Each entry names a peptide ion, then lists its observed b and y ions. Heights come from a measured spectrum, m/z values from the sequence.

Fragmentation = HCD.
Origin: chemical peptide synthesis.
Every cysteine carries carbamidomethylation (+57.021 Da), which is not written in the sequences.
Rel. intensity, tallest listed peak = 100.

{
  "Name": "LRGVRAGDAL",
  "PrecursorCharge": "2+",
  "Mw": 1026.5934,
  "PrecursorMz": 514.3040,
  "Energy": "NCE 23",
  "mzs": [132.1019,203.1390,270.1924,413.2381,448.7567,457.7620,758.4155],
  "intensities": [3,3,5,100,7,41,8],
  "label": ["y1+","y2+","b2+","b8++","b9++","y9++","y8+"]
}

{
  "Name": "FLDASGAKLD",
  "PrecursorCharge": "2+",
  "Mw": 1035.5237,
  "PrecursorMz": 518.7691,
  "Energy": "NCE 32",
  "mzs": [134.0448,247.1288,261.1598,295.6609,375.2238,376.1867,446.2609,447.2238,503.2824,534.2559,590.3144,661.3515,776.3785,790.4094,889.4625,903.4935],
  "intensities": [3,4,34,1,33,36,7,2,19,1,34,32,100,1,15,1],
  "label": ["y1+","y2+","b2+","y6++","y3+","b3+","y4+","b4+","y5+","b5+","y6+","y7+","y8+","b8+","y9+","b9+"]
}

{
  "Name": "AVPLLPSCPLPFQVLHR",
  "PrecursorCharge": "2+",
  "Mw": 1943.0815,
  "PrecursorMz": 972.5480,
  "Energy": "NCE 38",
  "mzs": [171.1128,175.1190,268.1656,312.1779,381.2496,425.2619,494.3337,524.3303,553.8271,633.8424,652.3889,725.8848,799.4573,896.5101,1106.6470,1266.6776,1353.7096,1450.7623,1563.8464],
  "intensities": [10,20,33,9,14,8,2,7,2,2,6,5,2,67,66,12,12,100,5],
  "label": ["b2+","y1+","b3+","y2+","b4+","y3+","b5+","y4+","y9++","y10++","y5+","y12++","y6+","y7+","y9+","y10+","y11+","y12+","y13+"]
}

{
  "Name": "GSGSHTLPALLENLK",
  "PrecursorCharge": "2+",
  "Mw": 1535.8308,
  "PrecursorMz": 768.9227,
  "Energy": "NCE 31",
  "mzs": [145.0608,147.1128,260.1969,289.1143,374.2398,404.7010,426.1732,461.2431,503.2824,517.7851,527.2208,582.3064,616.3665,624.8691,639.3279,640.3049,668.3852,695.8699,696.8959,729.4505,737.3577,800.4876,808.3948,897.5404,921.4789,1010.6245,1034.5629,1111.6721,1163.6055,1248.7311,1277.6484,1390.7325],
  "intensities": [1,25,18,3,26,2,29,10,19,12,32,9,19,18,4,53,3,3,5,6,4,5,11,100,26,27,12,31,10,4,9,5],
  "label": ["b2+","y1+","y2+","b4+","y3+","b9++","b5+","b10++","y4+","b11++","b6+","b12++","y5+","y11++","b13++","b7+","y12++","b14++","y13++","y6+","b8+","y7+","b9+","y8+","b10+","y9+","b11+","y10+","b12+","y11+","b13+","b14+"]
}

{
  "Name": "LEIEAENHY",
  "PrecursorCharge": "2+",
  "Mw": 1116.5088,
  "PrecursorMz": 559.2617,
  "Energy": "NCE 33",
  "mzs": [182.0812,243.1339,317.1350,319.1401,356.2180,433.1830,438.1983,485.2606,562.2256,633.2627,762.3053,875.3893,1004.4319],
  "intensities": [2,100,1,29,5,18,2,1,11,45,44,61,14],
  "label": ["y1+","b2+","y5++","y2+","b3+","y3+","y7++","b4+","y4+","y5+","y6+","y7+","y8+"]
}

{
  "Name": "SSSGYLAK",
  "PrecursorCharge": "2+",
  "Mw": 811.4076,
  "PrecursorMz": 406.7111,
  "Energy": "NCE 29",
  "mzs": [147.1128,175.0713,218.1499,331.2340,363.1951,494.2973,551.3188,638.3508,725.3828],
  "intensities": [34,37,33,17,3,12,35,100,25],
  "label": ["y1+","b2+","y2+","y3+","y7++","y4+","y5+","y6+","y7+"]
}

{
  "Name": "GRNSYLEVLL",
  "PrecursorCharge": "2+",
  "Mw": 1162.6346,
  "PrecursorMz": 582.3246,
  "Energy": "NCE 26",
  "mzs": [132.1019,245.1860,410.7010,460.2352,516.7773,691.3522,820.3948,836.4764,919.4632,1032.5472],
  "intensities": [15,29,15,31,10,6,52,28,100,15],
  "label": ["y1+","y2+","b7++","b8++","b9++","b6+","b7+","y7+","b8+","b9+"]
}

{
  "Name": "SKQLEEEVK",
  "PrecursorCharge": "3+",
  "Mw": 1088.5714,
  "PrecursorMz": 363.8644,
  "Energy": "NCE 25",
  "mzs": [147.1128,216.1343,246.1812,293.6634,344.1928,358.1847,373.7002,375.2238,437.7295,457.2769,501.7769,504.2664,586.3195,633.3090,715.3621,746.3931,874.4517],
  "intensities": [66,43,67,6,69,6,2,20,1,46,18,100,8,33,2,4,1],
  "label": ["y1+","b2+","y2+","b5++","b3+","b6++","y6++","y3+","y7++","b4+","y8++","y4+","b5+","y5+","b6+","y6+","y7+"]
}